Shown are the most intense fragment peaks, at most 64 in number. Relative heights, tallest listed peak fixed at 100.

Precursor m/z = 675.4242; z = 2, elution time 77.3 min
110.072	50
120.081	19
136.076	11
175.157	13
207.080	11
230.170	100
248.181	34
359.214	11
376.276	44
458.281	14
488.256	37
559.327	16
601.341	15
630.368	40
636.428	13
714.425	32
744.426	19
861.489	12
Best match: [TMT6plex]-EELIFLK[TMT6plex]
Match probability: 70%
Alternatives: [TMT6plex]-EELLFLK[TMT6plex] - 25%
Observed mass: 1348.834 Da
Annotated peaks for the leading candidate: immonium F (120.081), intact tag (230.170), b1 (359.214), y1 (376.276), b2 (488.256), b3 (601.341), y3 (636.428), b4 (714.425), b5 (861.489)

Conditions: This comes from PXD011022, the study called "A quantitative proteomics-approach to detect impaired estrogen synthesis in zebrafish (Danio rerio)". Sample organism: Danio rerio. Conditions of this sample: material: liver; time: 21 days exposure. enzyme=trypsin. Source instrument: Q Exactive.